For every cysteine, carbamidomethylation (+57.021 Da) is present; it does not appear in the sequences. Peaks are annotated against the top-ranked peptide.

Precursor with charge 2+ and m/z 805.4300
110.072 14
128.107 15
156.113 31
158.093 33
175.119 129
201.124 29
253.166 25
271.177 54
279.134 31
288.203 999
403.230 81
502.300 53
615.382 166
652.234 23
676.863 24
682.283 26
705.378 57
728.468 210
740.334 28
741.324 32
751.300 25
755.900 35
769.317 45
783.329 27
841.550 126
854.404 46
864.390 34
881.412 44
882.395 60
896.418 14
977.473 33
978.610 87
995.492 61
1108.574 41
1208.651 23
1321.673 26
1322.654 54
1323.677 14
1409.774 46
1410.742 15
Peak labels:
H immonium	110.072
y1-NH3	158.093
y1	175.119
b2	201.124
y2-NH3	271.177
y2	288.203
y3	403.230
y4	502.300
y5	615.382
y12++	676.863
y13++	705.378
y6	728.468
b8-H2O	751.300
y14++	755.900
b8	769.317
y7	841.550
a9	854.404
b9-H2O	864.390
b9	882.395
b10-H2O	977.473
y8	978.610
b10	995.492
b11	1108.574
y10	1208.651
b13	1322.654
Best match: VTGGSDN[Deamidated]HLILVDLR
How sure: 99%
PTMs: deamidation on N7 | Organism: Homo sapiens | Precursor neutral mass: 1608.845 Da | Residues the ladder does not order: G4-S5, D6-N7

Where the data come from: Sample organism: Homo sapiens. Fragmentation used: HCD.